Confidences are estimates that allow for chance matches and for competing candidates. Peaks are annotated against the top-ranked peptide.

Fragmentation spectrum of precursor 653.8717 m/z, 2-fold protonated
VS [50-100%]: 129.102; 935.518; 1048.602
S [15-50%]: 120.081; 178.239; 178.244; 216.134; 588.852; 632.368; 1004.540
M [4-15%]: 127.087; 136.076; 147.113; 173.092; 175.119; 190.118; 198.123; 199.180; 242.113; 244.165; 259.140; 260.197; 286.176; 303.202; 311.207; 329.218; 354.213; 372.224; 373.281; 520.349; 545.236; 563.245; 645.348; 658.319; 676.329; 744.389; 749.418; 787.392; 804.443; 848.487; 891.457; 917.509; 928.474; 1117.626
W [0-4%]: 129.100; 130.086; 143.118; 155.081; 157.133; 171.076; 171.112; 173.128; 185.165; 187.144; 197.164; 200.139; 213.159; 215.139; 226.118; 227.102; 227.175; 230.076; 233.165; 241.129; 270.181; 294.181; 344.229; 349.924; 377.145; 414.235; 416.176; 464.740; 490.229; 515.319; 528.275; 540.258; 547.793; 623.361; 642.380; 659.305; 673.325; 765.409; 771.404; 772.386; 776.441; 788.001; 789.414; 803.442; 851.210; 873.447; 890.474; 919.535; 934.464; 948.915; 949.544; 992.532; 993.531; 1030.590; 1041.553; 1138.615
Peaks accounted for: y1 +K (147.113) | y2 +I (260.197) | y3 +I (373.281) | y4 +F (520.349) | y6 +ND (749.418) | y7 +V (848.487) | y8 +S (935.518) | y9 +I (1048.602) | y10^2+ +K (588.852) | b2 +[Carbamyl]-SK (259.140) | b3 +I (372.224) | b7 (787.392) | b8 +F (934.464) | y1-H2O (129.102) | y1-NH3 (130.086) | y8-H2O (917.509) | y9-H2O (1030.590) | b2-H2O (241.129) | b2-NH3 (242.113) | b3-H2O (354.213) | a3 (344.229) | int(KIS-H2O) (311.207) | int(KIS) (329.218) | int(NDF) (377.145) | int(ISVN) (414.235) | int(SVND) (416.176) | int(NDFI) (490.229) | immonium F (120.081)
Likeliest peptide: [Carbamyl]-SKISVNDFIIK [0.75]
Precursor neutral mass: 1305.729 Da

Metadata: The specimen is from Homo sapiens. Sample conditions: material: post mortem brain cortex. Proteolytic enzyme: trypsin. Acquisition details: instrument Orbitrap Fusion Lumos, fragmentation HCD.